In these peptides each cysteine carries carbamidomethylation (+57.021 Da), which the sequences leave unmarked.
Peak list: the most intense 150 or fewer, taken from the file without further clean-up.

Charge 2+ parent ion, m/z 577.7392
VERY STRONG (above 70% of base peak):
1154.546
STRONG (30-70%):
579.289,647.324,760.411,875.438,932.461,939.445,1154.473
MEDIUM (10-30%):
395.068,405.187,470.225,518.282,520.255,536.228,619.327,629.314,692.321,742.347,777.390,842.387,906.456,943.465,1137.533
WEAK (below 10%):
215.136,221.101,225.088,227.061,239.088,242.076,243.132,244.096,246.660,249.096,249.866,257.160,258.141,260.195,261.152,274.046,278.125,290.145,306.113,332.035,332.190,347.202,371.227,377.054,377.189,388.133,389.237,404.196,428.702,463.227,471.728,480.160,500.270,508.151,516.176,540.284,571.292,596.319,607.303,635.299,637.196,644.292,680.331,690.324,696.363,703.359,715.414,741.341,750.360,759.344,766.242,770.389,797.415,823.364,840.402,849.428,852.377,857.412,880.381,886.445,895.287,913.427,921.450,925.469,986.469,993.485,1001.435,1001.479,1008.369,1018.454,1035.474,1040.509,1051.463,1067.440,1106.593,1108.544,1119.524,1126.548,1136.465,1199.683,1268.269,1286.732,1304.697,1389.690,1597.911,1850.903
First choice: ENDM(ox)MEEIK (0.40); alternatively ENDM(ox)EMEIK (0.20); alternatively ENDMEM(ox)EIK (0.15)
Fragment annotation for the first candidate:
244.096 b2
260.195 y2
371.227 y3-H2O
389.237 y3
500.270 y4-H2O
518.282 y4
637.196 b5
766.242 b6
895.287 b7
1008.369 b8
1154.473 prec

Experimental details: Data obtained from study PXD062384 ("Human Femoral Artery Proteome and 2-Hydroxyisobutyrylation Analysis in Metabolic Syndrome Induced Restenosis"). The sample is from Homo sapiens. The peptides come from proteins digested with trypsin. Data acquired on timsTOF Pro. Charge deconvolution was applied to those fragments whose charge was readable.